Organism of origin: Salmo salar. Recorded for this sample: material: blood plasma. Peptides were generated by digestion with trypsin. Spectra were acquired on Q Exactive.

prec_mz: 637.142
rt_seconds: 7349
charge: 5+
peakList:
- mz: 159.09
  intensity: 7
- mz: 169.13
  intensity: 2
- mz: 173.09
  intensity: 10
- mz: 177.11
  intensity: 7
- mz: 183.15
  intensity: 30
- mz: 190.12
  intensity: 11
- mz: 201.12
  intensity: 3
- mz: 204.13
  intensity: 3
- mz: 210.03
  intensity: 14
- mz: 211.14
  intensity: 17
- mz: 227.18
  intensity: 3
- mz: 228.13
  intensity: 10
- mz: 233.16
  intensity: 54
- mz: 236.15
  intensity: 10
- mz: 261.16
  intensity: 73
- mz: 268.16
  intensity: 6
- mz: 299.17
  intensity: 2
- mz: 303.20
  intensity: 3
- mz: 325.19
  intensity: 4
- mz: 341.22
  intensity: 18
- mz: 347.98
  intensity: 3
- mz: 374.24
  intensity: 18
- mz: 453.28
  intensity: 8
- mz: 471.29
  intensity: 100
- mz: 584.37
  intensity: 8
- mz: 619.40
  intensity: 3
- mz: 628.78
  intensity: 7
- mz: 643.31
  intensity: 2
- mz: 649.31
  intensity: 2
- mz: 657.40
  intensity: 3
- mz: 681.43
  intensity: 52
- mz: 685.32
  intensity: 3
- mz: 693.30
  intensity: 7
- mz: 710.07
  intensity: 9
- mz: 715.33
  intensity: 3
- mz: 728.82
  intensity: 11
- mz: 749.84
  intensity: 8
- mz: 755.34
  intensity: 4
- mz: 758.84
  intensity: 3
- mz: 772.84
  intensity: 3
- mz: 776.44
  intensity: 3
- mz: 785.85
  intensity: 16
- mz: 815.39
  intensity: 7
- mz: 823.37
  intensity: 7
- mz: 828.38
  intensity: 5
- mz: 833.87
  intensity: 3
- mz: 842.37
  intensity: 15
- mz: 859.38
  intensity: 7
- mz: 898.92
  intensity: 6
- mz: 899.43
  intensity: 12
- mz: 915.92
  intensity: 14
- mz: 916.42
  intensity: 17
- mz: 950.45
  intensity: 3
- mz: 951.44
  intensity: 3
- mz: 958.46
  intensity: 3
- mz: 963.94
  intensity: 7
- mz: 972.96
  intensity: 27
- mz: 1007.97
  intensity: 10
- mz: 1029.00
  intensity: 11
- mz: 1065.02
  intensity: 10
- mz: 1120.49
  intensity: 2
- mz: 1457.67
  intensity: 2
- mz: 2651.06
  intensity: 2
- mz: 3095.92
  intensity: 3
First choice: LFLNAEATAAYHFNNEHIFIAIPLPLGGK, fairly high
Mods: none | Chemical formula: C151H225N37O39 | Calculated monoisotopic mass: 3180.6760 Da | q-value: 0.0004 | Protein: Apolipoprotein B-100 isoform X1 (apobb.1, A0A1S3M8X5) | Location: 1233-1261
Annotation: {"y5": 471.29, "b2": 261.16, "a2": 233.16, "y7": 681.43, "IP-CO internal": 183.15, "y7²⁺": 341.22, "b3": 374.24, "IP internal": 211.14, "b18²⁺": 1029.00, "y5²⁺": 236.15, "AT internal": 173.09, "LN internal": 228.13, "y6": 584.37, "b17-NH3²⁺": 963.94, "PLG internal": 268.16, "PLGG internal": 325.19, "y2": 204.13, "LNA internal": 299.17, "b12-NH3²⁺": 643.31}